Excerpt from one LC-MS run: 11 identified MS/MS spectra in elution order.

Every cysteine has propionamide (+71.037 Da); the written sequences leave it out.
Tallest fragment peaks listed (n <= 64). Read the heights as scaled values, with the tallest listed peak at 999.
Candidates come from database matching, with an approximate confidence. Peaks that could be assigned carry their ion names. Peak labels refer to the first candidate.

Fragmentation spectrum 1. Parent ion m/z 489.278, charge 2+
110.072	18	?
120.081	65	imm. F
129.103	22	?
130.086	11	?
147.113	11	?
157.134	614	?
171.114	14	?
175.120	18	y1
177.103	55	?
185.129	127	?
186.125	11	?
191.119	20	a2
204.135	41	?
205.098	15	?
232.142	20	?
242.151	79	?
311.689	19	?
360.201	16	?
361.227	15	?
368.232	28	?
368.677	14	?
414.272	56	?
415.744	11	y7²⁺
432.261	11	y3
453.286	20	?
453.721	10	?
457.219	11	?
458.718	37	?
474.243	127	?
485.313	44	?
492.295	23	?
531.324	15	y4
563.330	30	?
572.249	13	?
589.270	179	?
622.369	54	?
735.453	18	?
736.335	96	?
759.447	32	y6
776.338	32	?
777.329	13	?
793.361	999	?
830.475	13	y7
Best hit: FADLVKER
Probability: 90%
Modified residues: none
Probably mixed in: AGIIHAPIGK (2+), giving y1 147.113, y2 204.135, b3 242.151, y4 414.272, y5 485.313, b5 492.295, b6 563.330, y6 622.369, y7 735.453

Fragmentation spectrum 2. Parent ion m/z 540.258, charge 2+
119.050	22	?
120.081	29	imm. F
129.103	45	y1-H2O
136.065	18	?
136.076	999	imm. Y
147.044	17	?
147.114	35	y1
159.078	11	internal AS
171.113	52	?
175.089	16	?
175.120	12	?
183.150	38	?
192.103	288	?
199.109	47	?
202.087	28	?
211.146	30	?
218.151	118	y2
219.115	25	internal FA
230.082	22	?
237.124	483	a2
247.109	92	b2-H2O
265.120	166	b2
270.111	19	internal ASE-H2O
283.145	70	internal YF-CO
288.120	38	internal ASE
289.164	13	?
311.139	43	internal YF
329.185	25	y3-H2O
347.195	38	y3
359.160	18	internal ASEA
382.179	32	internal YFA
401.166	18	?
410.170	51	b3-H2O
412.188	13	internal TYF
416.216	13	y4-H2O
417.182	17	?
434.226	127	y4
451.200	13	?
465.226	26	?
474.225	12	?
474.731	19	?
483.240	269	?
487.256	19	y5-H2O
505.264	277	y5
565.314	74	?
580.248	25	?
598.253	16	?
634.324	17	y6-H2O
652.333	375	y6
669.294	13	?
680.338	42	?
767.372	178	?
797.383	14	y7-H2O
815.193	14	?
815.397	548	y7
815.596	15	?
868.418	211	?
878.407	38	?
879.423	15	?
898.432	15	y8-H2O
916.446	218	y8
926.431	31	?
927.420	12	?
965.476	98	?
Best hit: YTYFASEAK
Probability: 99%
Modified residues: none

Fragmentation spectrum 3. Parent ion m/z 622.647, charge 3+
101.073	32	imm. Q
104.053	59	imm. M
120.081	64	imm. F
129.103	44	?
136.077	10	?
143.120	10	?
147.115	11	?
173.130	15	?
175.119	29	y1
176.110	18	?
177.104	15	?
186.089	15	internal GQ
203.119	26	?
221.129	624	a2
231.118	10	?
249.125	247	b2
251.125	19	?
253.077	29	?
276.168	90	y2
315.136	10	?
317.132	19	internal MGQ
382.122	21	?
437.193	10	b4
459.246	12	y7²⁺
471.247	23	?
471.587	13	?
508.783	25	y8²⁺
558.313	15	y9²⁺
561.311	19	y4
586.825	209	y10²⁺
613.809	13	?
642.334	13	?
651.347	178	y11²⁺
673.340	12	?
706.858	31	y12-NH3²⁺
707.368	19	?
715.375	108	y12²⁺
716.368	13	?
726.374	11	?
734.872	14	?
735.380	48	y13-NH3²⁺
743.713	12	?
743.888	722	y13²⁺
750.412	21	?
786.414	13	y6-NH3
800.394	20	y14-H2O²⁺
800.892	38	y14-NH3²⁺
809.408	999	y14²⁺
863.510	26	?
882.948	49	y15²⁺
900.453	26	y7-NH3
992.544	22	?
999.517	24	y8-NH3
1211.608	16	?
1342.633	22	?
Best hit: TFMGQEGVVNIERETR
Probability: 99%
Modified residues: none

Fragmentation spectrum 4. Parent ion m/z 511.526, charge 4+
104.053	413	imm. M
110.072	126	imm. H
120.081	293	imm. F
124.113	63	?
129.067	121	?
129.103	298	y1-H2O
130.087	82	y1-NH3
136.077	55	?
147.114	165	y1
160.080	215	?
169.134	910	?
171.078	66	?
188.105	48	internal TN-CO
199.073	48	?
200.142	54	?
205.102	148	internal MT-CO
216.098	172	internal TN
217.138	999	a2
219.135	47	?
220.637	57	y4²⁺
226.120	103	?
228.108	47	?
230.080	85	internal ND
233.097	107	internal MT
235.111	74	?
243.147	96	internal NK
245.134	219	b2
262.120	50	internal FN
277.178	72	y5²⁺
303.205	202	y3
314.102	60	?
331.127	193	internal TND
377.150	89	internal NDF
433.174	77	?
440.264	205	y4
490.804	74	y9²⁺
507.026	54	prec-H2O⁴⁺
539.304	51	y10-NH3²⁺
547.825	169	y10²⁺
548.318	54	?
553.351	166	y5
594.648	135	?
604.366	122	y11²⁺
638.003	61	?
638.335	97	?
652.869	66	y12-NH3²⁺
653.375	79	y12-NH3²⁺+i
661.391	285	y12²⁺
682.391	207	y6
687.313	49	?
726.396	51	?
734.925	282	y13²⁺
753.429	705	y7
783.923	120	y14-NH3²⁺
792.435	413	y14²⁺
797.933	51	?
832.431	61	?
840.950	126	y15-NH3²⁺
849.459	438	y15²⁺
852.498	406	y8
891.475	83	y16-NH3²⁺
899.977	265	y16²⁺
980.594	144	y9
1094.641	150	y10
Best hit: IMTNDFNLNKVAELHGVK
Probability: 99%
Modified residues: none

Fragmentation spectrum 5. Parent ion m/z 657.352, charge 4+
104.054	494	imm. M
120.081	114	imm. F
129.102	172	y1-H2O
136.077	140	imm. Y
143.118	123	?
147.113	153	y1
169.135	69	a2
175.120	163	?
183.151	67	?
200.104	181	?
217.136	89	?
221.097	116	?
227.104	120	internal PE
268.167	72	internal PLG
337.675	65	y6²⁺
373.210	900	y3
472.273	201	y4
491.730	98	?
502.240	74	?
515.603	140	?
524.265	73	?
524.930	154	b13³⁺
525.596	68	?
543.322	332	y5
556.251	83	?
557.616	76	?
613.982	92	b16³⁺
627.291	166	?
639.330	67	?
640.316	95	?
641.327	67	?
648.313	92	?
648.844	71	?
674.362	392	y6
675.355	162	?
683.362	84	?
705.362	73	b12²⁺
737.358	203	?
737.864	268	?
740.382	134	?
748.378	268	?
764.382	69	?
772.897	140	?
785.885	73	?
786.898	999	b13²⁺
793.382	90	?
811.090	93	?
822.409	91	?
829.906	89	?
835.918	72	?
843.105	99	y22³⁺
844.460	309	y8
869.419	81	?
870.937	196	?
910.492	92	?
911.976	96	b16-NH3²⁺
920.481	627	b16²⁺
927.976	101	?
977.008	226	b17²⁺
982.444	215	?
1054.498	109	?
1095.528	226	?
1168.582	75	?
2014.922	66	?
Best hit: VPFTDKHELRDAYPLGLMAVPEK
Probability: 90%
Modified residues: none

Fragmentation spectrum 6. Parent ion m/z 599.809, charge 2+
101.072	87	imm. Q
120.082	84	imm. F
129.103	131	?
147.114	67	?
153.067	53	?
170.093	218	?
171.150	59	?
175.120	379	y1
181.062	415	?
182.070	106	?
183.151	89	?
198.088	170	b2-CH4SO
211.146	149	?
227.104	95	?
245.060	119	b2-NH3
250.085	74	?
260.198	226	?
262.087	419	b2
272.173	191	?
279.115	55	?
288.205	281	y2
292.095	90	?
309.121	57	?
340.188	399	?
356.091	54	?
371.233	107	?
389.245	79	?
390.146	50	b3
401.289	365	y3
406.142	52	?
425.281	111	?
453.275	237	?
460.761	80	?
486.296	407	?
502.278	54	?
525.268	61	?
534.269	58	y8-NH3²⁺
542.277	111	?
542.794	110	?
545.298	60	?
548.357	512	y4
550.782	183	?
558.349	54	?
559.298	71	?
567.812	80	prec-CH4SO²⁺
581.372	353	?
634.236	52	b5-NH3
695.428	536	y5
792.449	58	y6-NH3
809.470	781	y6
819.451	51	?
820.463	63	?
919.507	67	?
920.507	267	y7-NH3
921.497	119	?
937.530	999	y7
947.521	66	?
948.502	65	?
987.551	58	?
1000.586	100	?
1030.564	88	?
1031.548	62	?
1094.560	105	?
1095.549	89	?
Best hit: NM(+15.99)QNFFLLR
Probability: 99%
Modified residues: oxidation on M2

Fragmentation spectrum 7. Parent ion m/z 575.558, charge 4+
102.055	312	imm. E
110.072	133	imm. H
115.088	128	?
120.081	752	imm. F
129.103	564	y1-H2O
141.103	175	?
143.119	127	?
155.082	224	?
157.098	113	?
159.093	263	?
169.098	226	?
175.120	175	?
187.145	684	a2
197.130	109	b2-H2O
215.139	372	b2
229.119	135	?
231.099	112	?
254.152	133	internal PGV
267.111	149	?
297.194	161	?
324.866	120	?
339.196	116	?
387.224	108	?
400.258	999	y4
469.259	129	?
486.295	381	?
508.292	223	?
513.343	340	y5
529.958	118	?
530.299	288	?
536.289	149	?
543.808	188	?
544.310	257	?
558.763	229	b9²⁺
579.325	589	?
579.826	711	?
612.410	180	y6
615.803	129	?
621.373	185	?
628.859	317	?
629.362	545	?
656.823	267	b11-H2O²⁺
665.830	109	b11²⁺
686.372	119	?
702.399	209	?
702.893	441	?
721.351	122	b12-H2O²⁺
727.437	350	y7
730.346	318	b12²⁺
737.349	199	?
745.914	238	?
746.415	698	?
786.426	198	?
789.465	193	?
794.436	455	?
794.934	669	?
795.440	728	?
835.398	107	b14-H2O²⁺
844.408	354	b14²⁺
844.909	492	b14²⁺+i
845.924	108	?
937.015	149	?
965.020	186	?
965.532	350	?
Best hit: TLFSTHYHELTELDVLPGVK
Probability: 90%
Modified residues: none

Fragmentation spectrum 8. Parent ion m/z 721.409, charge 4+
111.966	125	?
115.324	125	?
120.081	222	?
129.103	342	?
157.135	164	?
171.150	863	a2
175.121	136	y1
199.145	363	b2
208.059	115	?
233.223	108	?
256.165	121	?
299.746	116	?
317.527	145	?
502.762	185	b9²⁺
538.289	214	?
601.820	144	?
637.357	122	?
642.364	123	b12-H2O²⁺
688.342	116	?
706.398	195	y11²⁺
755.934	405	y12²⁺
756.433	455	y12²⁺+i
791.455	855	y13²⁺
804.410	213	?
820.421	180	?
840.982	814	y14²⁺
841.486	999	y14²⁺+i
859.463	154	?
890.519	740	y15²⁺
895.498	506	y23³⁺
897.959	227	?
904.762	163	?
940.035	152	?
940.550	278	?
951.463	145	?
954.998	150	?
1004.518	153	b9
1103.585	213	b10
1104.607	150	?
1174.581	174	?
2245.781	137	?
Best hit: VVSDKMDKTVVVAVETLVRHPLYQR
Probability: 90%
Modified residues: none

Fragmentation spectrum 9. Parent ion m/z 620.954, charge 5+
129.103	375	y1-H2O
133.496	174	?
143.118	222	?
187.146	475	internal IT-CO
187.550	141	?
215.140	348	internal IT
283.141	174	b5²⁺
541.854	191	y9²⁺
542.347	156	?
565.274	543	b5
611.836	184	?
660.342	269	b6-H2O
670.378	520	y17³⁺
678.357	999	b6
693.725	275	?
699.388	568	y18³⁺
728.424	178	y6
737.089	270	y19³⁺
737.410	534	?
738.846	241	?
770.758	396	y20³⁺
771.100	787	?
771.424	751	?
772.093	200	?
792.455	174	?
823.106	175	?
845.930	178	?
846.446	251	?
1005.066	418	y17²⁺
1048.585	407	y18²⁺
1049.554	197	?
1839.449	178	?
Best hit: EHGLQIITLSPEEKAAWDKILKPIQDK
Probability: 90%
Modified residues: none

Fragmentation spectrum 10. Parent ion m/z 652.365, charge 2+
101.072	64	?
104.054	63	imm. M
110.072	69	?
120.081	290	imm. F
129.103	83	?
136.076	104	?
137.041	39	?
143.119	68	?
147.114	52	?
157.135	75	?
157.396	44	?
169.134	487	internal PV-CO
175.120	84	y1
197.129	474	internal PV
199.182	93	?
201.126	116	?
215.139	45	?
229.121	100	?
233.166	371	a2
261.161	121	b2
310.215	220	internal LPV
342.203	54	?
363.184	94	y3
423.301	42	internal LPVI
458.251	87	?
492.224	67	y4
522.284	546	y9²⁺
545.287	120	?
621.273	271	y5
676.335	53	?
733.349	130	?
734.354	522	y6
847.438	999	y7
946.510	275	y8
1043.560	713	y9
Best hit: FLPVILEEGMR
Probability: 90%
Modified residues: none

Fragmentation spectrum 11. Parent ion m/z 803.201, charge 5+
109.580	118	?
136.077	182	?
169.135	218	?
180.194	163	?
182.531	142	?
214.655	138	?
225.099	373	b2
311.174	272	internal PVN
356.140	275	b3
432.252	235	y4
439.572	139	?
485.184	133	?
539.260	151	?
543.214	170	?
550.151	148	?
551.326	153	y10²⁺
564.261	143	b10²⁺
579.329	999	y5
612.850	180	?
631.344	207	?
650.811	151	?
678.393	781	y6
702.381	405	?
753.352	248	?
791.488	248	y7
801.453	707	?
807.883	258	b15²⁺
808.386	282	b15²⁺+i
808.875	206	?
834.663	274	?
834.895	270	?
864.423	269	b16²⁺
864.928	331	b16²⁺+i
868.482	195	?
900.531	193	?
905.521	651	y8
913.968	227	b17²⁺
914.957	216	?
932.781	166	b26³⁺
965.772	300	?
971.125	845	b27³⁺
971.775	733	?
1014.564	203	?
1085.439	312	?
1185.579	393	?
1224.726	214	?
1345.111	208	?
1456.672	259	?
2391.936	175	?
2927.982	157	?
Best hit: SHMVMPHGIHATISDLVTQAHVGM(+15.99)DNDPVNLVFSAVR
Probability: 90%
Modified residues: oxidation on M24

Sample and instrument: The analysed material came from Desulfofundulus sp. TPOSR. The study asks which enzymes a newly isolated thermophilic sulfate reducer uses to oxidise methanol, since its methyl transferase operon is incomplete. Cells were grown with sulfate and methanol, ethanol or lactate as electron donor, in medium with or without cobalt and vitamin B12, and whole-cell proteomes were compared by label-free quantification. Recorded for this sample: strain: TPOSR (DSM 110707); genome: GCF_011393055.1; material: cells; treatment: lactate (20 mM) as electron donor; time: mid-exponential phase. Enzyme used for proteolysis: trypsin. Tandem mass spectra were obtained on Orbitrap Exploris 480 by means of HCD fragmentation.